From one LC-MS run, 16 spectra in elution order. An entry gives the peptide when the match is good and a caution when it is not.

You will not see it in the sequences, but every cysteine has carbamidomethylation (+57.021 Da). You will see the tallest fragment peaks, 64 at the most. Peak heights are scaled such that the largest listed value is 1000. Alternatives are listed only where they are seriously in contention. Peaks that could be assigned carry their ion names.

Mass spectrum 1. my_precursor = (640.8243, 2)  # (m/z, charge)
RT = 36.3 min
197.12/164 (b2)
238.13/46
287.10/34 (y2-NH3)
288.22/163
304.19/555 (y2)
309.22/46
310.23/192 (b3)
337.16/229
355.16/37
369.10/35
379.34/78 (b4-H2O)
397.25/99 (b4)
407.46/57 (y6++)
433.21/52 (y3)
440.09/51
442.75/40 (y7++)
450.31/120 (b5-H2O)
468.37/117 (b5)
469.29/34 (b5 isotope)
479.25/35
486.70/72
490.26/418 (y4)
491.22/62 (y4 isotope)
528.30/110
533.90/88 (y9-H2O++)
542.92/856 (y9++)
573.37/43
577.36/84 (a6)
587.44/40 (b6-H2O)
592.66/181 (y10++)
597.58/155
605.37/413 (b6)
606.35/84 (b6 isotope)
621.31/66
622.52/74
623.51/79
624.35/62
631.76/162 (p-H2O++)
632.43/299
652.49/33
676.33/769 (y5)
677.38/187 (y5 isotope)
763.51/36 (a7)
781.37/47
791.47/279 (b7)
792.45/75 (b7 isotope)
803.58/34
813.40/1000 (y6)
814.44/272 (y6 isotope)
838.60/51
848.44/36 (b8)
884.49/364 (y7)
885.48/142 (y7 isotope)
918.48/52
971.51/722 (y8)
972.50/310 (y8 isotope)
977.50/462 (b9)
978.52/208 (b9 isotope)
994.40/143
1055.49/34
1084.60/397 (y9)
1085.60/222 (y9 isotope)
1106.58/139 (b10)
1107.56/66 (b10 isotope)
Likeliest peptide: PVLSAHWGEER
Match probability: 0.99
PTMs: none | Chemical formula: C57H85N17O17 | Share of listed intensity explained: 83% | Bonds covered: 10 of 10 | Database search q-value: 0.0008

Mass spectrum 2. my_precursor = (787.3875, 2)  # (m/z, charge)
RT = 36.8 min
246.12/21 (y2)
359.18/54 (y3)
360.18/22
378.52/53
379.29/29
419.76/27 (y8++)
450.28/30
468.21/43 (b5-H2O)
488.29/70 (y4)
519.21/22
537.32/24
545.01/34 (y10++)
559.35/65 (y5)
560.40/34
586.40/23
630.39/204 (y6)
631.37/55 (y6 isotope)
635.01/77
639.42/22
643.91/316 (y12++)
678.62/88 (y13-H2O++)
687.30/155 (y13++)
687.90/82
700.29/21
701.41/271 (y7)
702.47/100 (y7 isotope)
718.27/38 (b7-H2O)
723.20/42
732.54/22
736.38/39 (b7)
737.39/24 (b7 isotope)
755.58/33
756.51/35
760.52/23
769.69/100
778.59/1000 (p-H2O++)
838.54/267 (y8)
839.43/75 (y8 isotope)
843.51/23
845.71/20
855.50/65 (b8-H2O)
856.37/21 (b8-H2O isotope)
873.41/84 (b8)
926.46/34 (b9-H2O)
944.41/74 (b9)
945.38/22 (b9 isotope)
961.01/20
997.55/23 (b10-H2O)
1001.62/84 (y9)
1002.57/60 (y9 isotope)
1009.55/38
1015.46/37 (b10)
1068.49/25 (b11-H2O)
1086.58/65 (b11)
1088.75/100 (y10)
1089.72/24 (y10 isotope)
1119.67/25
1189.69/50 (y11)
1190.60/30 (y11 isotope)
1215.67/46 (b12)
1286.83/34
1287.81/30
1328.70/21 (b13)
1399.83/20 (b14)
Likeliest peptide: EASPTSYHAAAELAR
Match probability: 0.99
PTMs: none | Chemical formula: C67H104N20O24 | Share of listed intensity explained: 81% | Bonds covered: 13 of 14 | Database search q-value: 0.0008

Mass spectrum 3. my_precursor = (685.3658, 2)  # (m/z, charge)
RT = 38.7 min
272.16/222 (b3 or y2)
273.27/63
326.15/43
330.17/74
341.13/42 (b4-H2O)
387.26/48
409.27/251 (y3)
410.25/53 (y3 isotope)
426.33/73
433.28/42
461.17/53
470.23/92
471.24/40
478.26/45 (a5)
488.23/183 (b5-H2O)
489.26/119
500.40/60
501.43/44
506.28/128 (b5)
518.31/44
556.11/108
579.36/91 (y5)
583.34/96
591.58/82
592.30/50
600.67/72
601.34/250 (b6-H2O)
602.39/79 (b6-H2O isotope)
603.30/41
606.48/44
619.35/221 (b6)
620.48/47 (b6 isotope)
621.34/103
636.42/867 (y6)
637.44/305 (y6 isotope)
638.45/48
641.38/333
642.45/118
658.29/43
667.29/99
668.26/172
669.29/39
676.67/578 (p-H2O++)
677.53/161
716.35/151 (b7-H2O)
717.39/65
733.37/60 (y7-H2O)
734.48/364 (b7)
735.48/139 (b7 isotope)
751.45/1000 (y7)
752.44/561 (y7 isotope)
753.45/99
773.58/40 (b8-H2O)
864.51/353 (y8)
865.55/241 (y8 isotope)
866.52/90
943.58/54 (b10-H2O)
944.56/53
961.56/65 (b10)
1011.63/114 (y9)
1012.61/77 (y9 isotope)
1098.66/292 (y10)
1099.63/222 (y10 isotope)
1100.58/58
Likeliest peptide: LGTSFIN(+0.98)GGIHPR
Match probability: 0.98
PTMs: deamidation on N7 | Chemical formula: C61H96N18O18 | Share of listed intensity explained: 72% | Bonds covered: 7 of 12 | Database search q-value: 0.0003

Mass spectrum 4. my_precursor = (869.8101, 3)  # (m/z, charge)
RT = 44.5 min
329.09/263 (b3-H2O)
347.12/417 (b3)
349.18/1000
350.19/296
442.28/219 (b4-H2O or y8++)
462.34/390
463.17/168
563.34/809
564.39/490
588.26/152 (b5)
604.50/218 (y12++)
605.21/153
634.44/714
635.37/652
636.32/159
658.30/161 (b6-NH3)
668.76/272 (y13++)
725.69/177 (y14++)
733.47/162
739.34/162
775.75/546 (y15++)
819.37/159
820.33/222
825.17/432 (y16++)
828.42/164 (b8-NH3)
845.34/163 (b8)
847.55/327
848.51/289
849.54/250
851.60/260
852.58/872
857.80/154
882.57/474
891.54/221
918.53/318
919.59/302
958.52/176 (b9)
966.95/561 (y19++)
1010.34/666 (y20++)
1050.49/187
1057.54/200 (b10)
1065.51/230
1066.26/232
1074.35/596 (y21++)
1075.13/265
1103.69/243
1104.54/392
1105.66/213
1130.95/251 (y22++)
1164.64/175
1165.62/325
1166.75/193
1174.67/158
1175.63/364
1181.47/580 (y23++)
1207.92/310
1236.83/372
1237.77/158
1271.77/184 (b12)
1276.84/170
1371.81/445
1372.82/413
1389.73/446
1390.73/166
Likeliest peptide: MNTLQSGILVVDKPAGVTSHQVVGR picked at isotope +1
Match probability: 0.99
PTMs: none | Chemical formula: C112H192N34O35S | Share of listed intensity explained: 31% | Bonds covered: 11 of 24 | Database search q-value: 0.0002

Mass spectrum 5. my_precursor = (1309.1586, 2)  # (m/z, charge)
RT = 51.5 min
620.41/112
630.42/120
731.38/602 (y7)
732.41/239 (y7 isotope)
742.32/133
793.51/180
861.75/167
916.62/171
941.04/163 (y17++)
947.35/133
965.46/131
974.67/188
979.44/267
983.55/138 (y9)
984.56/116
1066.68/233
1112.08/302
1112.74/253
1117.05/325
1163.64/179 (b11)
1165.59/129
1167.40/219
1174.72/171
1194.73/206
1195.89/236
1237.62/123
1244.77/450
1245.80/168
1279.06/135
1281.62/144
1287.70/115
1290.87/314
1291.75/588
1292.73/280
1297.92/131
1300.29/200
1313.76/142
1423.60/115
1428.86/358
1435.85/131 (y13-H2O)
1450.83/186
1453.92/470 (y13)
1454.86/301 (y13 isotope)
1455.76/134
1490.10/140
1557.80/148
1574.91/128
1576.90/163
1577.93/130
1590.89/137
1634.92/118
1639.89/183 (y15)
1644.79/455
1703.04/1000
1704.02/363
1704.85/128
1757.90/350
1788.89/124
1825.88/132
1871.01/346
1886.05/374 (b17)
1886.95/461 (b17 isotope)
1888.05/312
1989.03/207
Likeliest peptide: YGVSVETIQADLSNRHDVASVAER picked at isotope +1
Match probability: 0.60
Other contenders: another sequence or form - 0.40

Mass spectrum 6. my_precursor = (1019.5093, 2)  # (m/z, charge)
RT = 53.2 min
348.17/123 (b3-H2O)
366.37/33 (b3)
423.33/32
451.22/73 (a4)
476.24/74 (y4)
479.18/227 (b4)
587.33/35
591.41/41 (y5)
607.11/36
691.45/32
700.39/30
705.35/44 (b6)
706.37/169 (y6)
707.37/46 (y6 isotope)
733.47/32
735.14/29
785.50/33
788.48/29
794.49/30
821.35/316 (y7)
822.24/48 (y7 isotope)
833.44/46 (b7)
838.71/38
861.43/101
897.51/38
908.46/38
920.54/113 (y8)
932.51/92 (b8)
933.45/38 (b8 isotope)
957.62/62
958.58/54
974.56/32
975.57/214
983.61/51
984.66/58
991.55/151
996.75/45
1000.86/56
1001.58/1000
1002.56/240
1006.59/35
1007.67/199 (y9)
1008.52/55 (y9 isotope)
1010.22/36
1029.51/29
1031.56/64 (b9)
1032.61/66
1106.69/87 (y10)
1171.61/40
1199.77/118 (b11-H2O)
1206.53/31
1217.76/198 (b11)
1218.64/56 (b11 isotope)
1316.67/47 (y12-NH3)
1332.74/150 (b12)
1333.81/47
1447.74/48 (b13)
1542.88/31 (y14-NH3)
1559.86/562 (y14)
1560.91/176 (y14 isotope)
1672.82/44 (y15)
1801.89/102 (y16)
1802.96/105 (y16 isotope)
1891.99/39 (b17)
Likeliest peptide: HVEIPEQVVSVN(+0.98)DDVMVK
Match probability: 0.99
PTMs: deamidation on N12 | Chemical formula: C88H144N22O31S | Share of listed intensity explained: 56% | Bonds covered: 13 of 17 | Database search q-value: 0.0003

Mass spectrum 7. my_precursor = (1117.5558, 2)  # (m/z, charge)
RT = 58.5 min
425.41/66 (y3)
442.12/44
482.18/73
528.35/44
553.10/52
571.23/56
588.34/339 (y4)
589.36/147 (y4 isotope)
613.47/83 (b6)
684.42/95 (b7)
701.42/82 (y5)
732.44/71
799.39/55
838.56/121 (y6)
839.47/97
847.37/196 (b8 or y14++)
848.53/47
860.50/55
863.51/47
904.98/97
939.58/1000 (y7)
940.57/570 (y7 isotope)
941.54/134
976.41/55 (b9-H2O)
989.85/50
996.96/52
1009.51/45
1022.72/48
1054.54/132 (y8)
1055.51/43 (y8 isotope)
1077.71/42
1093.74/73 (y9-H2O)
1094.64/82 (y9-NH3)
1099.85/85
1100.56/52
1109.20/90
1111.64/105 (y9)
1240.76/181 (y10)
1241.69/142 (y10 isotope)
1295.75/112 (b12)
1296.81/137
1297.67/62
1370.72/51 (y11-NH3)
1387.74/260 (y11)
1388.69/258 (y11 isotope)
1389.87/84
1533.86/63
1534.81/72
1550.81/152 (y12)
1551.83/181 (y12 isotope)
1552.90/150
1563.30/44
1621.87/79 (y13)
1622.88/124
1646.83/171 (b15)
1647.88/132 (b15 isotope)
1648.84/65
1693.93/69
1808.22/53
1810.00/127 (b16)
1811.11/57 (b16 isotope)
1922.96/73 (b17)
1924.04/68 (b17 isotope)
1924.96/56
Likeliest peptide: IELADAAYFEGN(+0.98)THIYLHR
Match probability: 0.98
PTMs: deamidation on N12 | Chemical formula: C102H148N26O31 | Share of listed intensity explained: 69% | Bonds covered: 12 of 18 | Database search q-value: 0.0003

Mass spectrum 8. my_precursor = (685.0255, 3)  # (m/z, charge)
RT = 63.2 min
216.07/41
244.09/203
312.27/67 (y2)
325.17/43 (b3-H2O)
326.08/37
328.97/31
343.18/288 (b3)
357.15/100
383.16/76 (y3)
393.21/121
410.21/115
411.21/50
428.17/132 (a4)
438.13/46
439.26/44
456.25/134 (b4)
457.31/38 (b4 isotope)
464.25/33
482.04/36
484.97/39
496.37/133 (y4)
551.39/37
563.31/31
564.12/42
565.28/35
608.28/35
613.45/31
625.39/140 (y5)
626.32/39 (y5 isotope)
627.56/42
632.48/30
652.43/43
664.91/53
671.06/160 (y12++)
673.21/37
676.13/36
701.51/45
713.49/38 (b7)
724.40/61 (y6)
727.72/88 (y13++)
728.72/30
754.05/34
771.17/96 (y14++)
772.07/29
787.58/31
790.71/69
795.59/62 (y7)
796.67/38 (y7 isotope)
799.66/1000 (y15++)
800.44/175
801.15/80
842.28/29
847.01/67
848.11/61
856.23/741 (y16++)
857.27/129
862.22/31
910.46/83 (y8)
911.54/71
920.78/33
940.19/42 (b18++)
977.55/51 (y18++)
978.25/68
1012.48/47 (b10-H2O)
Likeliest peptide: VN(+0.98)QIGSLSETIDAVELAHR
Match probability: 0.65
Other contenders: VNQ(+0.98)IGSLSETIDAVELAHR - 0.30
Same sequence; the site is what is uncertain.

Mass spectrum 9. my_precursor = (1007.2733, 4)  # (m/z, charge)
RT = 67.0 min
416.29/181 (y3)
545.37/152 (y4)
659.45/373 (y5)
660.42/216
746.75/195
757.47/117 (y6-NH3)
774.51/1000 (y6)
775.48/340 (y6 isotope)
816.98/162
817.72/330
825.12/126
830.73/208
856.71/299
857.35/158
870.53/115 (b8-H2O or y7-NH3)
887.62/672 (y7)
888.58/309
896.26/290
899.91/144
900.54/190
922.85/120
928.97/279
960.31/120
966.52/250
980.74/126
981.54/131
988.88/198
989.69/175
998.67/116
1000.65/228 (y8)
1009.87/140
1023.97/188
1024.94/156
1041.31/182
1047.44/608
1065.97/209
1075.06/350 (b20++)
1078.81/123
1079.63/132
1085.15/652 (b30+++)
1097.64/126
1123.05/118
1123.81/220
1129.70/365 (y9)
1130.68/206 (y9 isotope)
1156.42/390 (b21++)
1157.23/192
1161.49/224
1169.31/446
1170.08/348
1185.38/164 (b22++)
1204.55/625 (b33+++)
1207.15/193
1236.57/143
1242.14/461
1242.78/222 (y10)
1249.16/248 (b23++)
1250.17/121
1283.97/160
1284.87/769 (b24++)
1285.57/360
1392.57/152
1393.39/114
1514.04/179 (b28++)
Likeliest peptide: RFALPN(+0.98)STILIHQPAMGQATYGQATDIEILDNEIQR
Match probability: 0.70
Other contenders: RFALPNSTILIHQPAMGQATYGQATDIEILDNEIQR picked at isotope +1 - 0.05; another sequence or form - 0.25

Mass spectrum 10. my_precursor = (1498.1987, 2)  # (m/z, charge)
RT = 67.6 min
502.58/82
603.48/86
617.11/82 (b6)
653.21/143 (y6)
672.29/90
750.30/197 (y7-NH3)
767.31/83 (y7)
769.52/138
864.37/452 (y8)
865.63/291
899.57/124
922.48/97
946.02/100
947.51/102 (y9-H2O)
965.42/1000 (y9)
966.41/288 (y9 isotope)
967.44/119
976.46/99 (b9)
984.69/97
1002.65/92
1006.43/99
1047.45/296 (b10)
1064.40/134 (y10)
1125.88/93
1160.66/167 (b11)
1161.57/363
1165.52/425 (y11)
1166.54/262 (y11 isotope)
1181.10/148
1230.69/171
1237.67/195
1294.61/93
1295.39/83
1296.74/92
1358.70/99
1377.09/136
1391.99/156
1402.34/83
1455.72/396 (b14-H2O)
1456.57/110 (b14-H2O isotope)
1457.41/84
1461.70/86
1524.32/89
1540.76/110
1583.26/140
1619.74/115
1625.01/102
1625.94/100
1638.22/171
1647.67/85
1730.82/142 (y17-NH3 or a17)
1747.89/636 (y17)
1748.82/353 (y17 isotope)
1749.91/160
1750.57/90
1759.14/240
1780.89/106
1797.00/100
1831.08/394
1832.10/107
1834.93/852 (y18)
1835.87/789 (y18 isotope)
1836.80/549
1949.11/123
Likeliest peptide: LEYGPGMDLAISPEGDIATVTPNSGDCSK picked at isotope +1
Match probability: 0.98
PTMs: only the fixed ones | Chemical formula: C126H200N32O48S2 | Share of listed intensity explained: 54% | Bonds covered: 11 of 28 | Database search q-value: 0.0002

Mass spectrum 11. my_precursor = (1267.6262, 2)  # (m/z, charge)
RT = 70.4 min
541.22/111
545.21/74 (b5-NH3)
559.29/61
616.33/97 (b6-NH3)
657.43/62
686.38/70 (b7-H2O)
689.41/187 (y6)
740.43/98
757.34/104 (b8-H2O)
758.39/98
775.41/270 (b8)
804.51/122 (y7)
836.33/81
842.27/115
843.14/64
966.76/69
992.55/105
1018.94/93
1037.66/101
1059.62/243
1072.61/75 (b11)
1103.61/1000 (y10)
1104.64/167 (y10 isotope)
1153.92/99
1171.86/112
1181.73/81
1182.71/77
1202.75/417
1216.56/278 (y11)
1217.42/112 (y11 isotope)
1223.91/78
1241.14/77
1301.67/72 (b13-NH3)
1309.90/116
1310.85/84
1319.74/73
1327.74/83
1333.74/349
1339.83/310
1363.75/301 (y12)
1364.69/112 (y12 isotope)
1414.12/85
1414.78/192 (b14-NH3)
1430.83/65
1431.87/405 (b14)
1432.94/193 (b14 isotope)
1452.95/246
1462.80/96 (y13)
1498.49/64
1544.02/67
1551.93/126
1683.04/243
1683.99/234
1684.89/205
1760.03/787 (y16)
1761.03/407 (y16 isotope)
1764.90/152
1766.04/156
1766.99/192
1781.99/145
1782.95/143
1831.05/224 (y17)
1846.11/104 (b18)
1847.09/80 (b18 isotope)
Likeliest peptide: AQTFNAAAPSLVFLPTTDPTN(+0.98)NDK
Match probability: 0.45
Other contenders: AQTFNAAAPSLVFLPTTDPTNN(+0.98)DK - 0.45; another sequence or form - 0.10
Same sequence; the site is what is uncertain.

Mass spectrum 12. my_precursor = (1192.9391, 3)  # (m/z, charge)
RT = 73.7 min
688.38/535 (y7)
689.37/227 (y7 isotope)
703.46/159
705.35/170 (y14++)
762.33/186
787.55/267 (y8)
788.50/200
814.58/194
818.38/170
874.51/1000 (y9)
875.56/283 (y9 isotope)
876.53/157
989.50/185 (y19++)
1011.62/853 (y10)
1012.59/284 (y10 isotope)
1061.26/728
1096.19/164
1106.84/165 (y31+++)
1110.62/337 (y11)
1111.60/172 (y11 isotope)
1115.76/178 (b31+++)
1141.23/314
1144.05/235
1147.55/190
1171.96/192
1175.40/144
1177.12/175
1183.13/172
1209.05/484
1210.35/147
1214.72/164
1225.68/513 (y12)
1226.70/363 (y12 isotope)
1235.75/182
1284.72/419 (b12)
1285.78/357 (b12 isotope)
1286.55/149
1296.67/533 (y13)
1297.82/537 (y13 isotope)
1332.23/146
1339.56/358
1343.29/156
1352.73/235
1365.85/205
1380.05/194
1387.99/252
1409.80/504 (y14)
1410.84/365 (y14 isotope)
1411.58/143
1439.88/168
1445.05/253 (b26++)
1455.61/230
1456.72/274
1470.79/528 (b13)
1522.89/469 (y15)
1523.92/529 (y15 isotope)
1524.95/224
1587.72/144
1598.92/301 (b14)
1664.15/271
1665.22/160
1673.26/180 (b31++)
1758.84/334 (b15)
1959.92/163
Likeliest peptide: EELTAAGLDRDIWQCPVVLLADVHSVGVQGDGR picked at isotope +1
Match probability: 0.80
Other contenders: EELTAAGLDRDIWQ(+0.98)CPVVLLADVHSVGVQGDGR - 0.10
A deamidated peptide is hard to tell from a heavier isotope of the unmodified one.

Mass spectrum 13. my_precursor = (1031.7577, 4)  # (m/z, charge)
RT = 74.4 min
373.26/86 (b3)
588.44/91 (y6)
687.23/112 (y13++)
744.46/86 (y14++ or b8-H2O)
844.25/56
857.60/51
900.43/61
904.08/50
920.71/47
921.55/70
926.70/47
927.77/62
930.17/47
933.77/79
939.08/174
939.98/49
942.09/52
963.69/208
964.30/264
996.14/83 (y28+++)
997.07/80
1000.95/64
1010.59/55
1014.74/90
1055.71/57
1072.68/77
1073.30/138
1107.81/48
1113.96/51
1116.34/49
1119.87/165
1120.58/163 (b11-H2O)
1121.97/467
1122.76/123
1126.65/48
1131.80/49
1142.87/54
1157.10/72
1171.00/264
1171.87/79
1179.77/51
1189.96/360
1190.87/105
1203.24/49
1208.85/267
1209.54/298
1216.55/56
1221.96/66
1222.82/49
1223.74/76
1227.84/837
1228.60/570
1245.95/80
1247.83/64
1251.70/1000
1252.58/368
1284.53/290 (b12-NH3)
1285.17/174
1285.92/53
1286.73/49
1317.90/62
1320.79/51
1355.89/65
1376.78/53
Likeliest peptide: SWVAGGGFFDNYLANATTDHAELPTDIKDELADGITVAK picked at isotope +1
Match probability: 0.70
Other contenders: another sequence or form - 0.30

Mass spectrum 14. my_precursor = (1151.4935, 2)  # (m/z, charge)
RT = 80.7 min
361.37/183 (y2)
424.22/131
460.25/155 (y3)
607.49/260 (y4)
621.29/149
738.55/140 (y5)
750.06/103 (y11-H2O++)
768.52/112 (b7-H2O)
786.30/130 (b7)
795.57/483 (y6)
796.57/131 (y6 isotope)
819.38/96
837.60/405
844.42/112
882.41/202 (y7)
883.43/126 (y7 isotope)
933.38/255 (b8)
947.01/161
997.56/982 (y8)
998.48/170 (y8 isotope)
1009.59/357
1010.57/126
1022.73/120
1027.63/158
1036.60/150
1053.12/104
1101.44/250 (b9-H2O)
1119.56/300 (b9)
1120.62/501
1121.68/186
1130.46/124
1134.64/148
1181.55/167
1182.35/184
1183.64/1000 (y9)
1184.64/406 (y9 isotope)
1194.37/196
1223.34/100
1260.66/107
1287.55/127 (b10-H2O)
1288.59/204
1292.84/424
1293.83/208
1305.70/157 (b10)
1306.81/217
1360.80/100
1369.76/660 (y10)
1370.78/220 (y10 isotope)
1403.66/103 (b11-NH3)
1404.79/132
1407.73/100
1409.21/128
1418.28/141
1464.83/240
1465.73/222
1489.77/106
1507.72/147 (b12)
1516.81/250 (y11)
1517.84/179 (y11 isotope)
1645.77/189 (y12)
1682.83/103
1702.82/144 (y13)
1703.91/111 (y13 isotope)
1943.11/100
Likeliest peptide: SYFDSGEFWWN(+0.98)SGMFVWR
Match probability: 0.98
PTMs: deamidation on N11 | Chemical formula: C111H136N24O29S | Share of listed intensity explained: 55% | Bonds covered: 12 of 17 | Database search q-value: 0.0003

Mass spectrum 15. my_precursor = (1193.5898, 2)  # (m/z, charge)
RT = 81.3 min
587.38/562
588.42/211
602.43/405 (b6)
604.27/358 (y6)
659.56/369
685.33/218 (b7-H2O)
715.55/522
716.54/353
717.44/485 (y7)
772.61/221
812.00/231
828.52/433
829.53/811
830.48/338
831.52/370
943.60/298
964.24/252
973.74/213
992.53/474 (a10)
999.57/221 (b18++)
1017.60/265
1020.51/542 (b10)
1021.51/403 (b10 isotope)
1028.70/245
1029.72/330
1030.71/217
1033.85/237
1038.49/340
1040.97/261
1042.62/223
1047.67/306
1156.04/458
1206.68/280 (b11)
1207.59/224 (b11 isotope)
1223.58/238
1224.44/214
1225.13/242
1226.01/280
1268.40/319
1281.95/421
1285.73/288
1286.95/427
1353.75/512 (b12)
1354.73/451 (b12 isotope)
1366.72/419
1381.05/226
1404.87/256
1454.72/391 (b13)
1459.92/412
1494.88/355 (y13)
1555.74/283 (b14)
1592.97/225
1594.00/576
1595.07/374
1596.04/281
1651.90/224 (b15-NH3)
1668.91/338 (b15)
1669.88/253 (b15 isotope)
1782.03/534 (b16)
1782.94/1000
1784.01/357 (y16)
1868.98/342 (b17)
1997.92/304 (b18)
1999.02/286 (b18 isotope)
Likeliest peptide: GGKPFDTSTEWFTTLLSEIGQA picked at isotope +1
Match probability: 0.99
PTMs: none | Chemical formula: C108H161N25O36 | Share of listed intensity explained: 37% | Bonds covered: 11 of 21 | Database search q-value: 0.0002

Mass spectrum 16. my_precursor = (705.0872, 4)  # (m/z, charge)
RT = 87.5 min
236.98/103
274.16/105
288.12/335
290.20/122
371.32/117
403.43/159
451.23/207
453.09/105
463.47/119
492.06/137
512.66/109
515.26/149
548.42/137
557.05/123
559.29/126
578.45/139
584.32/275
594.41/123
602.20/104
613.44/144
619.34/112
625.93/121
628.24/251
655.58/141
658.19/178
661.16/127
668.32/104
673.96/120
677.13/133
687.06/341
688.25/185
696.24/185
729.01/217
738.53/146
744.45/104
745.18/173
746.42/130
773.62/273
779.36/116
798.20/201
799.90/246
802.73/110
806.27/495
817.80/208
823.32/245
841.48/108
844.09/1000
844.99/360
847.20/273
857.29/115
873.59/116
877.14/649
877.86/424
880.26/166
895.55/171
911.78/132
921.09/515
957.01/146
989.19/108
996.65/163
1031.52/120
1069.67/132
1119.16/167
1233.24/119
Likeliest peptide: no reliable match

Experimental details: Species of origin: Cutibacterium granulosum DSM 20700. Cleaved with trypsin. Acquisition details: instrument Orbitrap Fusion Lumos, fragmentation CID. MS2 resolution: low (0.5 m/z tolerance).